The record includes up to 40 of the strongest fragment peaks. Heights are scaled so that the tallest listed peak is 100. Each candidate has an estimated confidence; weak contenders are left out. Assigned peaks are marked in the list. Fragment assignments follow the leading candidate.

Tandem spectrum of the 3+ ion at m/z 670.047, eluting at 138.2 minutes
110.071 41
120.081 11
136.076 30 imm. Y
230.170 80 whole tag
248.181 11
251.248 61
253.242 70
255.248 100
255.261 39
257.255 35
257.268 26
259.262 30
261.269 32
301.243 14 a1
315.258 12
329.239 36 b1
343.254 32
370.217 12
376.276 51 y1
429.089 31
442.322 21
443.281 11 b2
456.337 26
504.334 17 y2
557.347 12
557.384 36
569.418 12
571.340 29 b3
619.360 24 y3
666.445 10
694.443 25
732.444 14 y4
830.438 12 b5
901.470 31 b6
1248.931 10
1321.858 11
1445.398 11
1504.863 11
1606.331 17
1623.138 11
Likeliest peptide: [TMT6plex]-VNQVC[Carbamidomethyl]AVLYLDQK[TMT6plex], probability 99%
Modifications: a TMT 6/10/11-plex tag on the N-terminus, carbamidomethylation on C5 and a TMT 6/10/11-plex tag on K13
Chemical formula: C84[13C]8H152N20[15N]2O25S
Calculated monoisotopic mass: 2007.1229 Da
Share of listed intensity explained: 32%
Cleavages seen: 9 of 12
Protein match: Acid sphingomyelinase-like phosphodiesterase (A0A3Q2EG54)
Residues: 418-430
Order taken from the database: V4-C5, V7-Y9

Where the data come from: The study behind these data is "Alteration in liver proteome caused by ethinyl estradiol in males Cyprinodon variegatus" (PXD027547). In terms of species, the sample is from Cyprinodon variegatus. Sample conditions: run type: fraction series; material: liver; sex: male; TMT mix: 5 ethinyl estradiol 100 ng/L pools and 5 solvent control (DMSO) pools; time: 7 days exposure. Digestion protease: trypsin. Measurements were performed with LTQ Orbitrap Elite as the instrument.